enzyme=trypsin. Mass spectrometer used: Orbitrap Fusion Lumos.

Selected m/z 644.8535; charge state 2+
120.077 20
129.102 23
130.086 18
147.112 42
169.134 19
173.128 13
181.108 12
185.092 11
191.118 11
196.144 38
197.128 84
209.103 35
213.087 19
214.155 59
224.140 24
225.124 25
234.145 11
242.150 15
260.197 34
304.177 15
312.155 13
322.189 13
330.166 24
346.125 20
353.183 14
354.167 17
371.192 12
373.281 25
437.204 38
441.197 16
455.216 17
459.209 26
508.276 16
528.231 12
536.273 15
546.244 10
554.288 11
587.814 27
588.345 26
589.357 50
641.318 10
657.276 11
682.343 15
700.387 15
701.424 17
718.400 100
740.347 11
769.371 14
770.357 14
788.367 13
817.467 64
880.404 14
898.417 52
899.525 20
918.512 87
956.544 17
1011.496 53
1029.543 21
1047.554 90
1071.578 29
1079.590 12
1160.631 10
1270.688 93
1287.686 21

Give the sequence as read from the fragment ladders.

A precursor at m/z 644.8535 with charge 2+ means a neutral mass of 1287.692 Da.

y series, reading in from the C-terminus, initial value water plus a proton (19.018):
y1 147.112: +128.094 = K
y2 260.197: +113.085 = L/I
y3 373.281: +113.084 = L/I
y5 589.357: +216.076 = a mass that would fit D + T, or E + S
y6 718.400: +129.043 = E
y7 817.467: +99.067 = V
y8 918.512: +101.045 = T
y9 1047.554: +129.042 = E
y10 1160.631: +113.077 = L/I
From the last y ion up to MH+: 128.07 = Q

The b series is read from the N-terminus and starts from a proton (1.007):
b2 242.150: +241.143 = a mass that would fit L/I + Q
b3 371.192: +129.042 = E

Together the steps give QLETVE<gap 216.076>LLK, with each open stretch written as its mass. Any L could be I.

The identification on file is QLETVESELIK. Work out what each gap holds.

SE weighs 216.075, for the gap of 216.076.
Its calculated mass is 1287.692 Da, and the precursor gives 1287.692.

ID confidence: 0.99
Marked peaks: 718.40 (y6) | 1047.55 (y9) | 918.51 (y8) | 817.47 (y7) | 214.16 (a2) | 1011.50 (b9-H2O) | 898.42 (b8-H2O) | 589.36 (y5) | 147.11 (y1) | 260.20 (y2) | 459.21 (internal ETVE) | 225.12 (b2-NH3) | 373.28 (y3) | 224.14 (b2-H2O) | 330.17 (internal ETV) | 129.10 (y1-H2O) | 1029.54 (y9-H2O) | 346.13 (internal ESE) | 130.09 (y1-NH3) | 455.22 (b4-NH3) | 354.17 (b3-NH3) | 700.39 (y6-H2O) | 682.34 (b6-H2O) | 242.15 (b2) | 769.37 (b7-H2O) | 770.36 (b7-NH3) | 353.18 (b3-H2O) | 312.16 (internal ETV-H2O) | 371.19 (b3) | 554.29 (b5-NH3) | 1160.63 (y10)